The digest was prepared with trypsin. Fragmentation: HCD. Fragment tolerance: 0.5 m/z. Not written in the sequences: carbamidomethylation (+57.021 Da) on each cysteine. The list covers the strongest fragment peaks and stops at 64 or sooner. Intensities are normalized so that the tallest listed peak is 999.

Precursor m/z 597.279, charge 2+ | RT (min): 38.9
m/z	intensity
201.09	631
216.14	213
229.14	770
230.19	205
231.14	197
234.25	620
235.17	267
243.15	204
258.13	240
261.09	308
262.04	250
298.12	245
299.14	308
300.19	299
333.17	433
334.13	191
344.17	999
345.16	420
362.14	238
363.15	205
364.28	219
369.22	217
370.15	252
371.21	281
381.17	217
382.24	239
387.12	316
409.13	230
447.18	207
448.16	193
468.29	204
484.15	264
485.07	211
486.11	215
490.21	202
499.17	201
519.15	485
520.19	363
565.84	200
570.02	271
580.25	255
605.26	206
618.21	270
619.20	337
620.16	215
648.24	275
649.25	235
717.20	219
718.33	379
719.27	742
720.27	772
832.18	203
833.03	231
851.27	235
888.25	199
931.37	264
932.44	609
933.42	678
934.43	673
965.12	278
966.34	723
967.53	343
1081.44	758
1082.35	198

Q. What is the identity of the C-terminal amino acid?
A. K, that is, lysine.

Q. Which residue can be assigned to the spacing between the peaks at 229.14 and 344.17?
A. The peaks are 115.03 apart, matching aspartate (D) with residue mass 115.03.

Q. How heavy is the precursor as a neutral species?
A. First m/z − 1.00728, then × 2: 1192.543 Da.

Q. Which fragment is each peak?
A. 234.25: y2+ +SK, 333.17: y3+ +V, 519.15: y4+ +W, 648.24: y5+ +E, 719.27: y6+ +A, 229.14: b2+ +LD, 344.17: b3+ +D, 216.14: y2-H2O+, 201.09: a2+, 447.18: a4+

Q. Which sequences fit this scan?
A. LDDMAEWVSK (confident, 99%)

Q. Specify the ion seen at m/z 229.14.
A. m/z 229.14: b2+, the first 2 residues (LD), charge 1+.

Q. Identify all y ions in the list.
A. y2, y3, y4, y5 and y6.

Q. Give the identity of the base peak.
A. Identity of m/z 344.17: b3+ - the first 3 residues (LDD), charge 1+.

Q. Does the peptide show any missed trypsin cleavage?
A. None were missed.